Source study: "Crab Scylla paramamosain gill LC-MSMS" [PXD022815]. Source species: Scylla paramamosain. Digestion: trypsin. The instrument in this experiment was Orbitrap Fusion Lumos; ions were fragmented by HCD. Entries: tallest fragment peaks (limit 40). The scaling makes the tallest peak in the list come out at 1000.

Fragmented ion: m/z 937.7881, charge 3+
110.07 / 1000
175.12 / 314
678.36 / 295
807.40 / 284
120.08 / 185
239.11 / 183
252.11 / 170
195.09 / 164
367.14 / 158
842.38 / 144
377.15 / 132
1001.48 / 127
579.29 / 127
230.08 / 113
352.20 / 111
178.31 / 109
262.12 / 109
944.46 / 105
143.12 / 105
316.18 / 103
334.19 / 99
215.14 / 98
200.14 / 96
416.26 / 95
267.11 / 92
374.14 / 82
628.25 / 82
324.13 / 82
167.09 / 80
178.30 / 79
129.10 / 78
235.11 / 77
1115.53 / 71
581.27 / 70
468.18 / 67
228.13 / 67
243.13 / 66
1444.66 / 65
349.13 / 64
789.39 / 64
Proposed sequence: LTHNDFNIEIGITNNNGHEVM[Dioxidation]AAVR, good
Mods: dioxidation on M21
Precursor error: +0.7 ppm
Intensity explained: 86%
Protein: Tyrosinase copper-binding domain-containing protein (O3P69_015363, A0AAW0T582)
Ions assigned: 110.07 -> imm. H; 175.12 -> y_1; 678.36 -> y_6; 807.40 -> y_7; 120.08 -> imm. F; 239.11 -> internal TH; 252.11 -> internal HN; 195.09 -> internal GH; 367.14 -> internal HND; 842.38 -> b_7; 377.15 -> internal NDF; 1001.48 -> y_9; 579.29 -> y_5; 230.08 -> internal ND; 352.20 -> b_3; 262.12 -> internal FN; 944.46 -> y_8; 334.19 -> b_3-18; 215.14 -> b_2; 200.14 -> internal NI-28; 416.26 -> y_4; 267.11 -> internal HE; 324.13 -> internal GHE; 167.09 -> internal GH-28; 1115.53 -> y_10; 581.27 -> b_5; 468.18 -> internal THND; 228.13 -> internal NI; 243.13 -> internal IE; 1444.66 -> y_13; 789.39 -> y_7-18